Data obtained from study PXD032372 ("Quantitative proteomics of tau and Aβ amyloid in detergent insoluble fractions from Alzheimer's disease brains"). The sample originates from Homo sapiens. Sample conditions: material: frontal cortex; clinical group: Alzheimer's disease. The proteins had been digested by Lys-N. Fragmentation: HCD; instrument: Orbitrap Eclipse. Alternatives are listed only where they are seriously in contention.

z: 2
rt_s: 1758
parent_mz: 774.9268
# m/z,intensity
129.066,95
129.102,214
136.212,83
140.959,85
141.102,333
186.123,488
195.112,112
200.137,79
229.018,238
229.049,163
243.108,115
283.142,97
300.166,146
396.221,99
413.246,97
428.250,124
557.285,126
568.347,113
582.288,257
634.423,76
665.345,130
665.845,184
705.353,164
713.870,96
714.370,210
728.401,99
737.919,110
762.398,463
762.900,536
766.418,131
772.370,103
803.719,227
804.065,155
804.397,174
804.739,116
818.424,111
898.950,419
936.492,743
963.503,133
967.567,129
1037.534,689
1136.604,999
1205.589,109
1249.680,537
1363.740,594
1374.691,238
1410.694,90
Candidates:
* [+57.0215]-KNIVTPRTPPPSQG, very weak
* K[+57.0215]NIVTPRTPPPSQG, very weak
Neutral mass: 1547.839 Da
Peak annotations for the first candidate: 1136.604 y11, 936.492 y9, 1037.534 y10, 1363.740 y13, 1249.680 y12, 186.123 b1, 582.288 y6, 300.166 b2, 766.418 precursor-NH3(2+), 967.567 b8, 428.250 NIVT internal, 195.112 PP internal, 396.221 b3-NH3, 728.401 b13-H2O(2+), 413.246 b3, 283.142 b2-NH3